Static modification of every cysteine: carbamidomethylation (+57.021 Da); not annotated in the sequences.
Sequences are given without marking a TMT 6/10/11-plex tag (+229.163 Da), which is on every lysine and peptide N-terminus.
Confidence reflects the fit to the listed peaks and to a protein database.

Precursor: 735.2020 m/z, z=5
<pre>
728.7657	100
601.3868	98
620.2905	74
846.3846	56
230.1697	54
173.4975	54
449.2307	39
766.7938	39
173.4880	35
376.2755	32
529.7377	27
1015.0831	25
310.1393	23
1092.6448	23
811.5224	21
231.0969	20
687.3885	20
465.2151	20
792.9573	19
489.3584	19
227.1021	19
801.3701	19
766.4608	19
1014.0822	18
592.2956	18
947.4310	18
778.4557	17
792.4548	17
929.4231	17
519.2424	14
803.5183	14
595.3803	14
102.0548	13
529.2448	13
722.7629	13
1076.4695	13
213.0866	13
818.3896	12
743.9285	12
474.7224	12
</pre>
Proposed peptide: ECTPETEEAVLPTSDEEKKPIPGAK
ID confidence: high, 90%
Modified residues: only the fixed ones
Elemental formula: C149[13C]16H271N33[15N]4O53S
Theoretical neutral mass: 3670.9787 Da
Intensity explained: 62%
Bonds covered: 11 of 24
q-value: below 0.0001
Source protein: Small muscular protein (SMPX, Q0MUU2)
Position in protein: 35-59
Measured neutral mass: 3670.974 Da
Marked peaks: y1+ +K 376.2755 | y4+ +PGA 601.3868 | y6+ +PI 811.5224 | y10+++ 595.3803 | y14++ 1092.6448 | y14+++ 728.7657 | y15+++ +L 766.4608 | b2+ +EC 519.2424 | b3+ +T 620.2905 | b5+ +PE 846.3846 | b6+ +T 947.4310 | b7+ +E 1076.4695 | b6-H2O+ 929.4231 | a3+ 592.2956 | a5+ 818.3896 | int. ET-H2O 213.0866 | int. PE 227.1021 | int. ET 231.0969 | imm. E 102.0548 | whole tag 230.1697 | y15+++ isotope 766.7938

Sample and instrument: Organism(s): Sus scrofa domesticus. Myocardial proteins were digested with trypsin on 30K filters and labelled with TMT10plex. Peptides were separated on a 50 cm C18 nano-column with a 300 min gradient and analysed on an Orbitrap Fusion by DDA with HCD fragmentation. Conditions of this sample: strain: Large White; material: myocardial tissue. The sample was digested using trypsin. Tandem mass spectra were obtained on Orbitrap Fusion by means of HCD fragmentation.